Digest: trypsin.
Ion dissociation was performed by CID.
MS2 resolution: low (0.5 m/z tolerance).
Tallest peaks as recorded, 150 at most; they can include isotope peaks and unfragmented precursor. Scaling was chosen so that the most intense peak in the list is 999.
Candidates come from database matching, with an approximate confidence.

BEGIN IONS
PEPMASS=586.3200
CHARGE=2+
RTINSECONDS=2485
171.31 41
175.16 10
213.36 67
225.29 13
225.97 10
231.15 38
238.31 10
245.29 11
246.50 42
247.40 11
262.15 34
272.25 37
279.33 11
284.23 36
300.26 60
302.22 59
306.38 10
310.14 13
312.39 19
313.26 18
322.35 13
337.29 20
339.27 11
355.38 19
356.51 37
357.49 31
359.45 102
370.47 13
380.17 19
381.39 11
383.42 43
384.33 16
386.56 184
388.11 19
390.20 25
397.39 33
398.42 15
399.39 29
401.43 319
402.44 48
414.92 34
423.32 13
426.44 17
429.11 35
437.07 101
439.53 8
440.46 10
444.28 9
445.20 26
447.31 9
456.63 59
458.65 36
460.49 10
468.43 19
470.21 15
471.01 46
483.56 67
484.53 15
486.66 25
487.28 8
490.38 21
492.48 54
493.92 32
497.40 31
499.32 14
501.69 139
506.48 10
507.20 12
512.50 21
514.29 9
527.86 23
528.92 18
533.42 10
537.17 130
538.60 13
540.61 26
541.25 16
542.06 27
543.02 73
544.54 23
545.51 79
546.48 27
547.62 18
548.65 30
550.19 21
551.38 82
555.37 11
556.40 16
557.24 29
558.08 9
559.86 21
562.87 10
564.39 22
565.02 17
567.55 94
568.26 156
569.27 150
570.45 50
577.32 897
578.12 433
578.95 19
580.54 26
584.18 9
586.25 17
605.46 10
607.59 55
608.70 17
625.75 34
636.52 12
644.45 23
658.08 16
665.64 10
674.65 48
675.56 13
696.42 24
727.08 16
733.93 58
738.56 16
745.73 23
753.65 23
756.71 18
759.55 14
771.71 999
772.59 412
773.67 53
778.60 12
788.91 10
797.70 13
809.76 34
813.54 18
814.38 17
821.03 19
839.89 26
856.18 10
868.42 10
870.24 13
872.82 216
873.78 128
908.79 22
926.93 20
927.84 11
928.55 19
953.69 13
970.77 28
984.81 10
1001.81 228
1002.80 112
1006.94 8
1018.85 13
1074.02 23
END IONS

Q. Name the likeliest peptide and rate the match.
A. IAESPESVIAR - 95%

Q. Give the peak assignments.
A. [(246.50, "y2"), (359.45, "y3"), (458.65, "y4"), (545.51, "y5"), (674.65, "y6"), (771.71, "y7"), (386.56, "y7 2+"), (401.43, "b4"), (753.65, "y7-H2O"), (383.42, "b4-H2O"), (696.42, "b7-H2O"), (908.79, "b9-H2O"), (577.32, "parent-H2O 2+"), (384.33, "b4-H2O isotope"), (402.44, "b4 isotope"), (546.48, "y5 isotope"), (675.56, "y6 isotope"), (772.59, "y7 isotope")]

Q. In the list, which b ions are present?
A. b4.

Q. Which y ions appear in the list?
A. y2, y3, y4, y5, y6 and y7.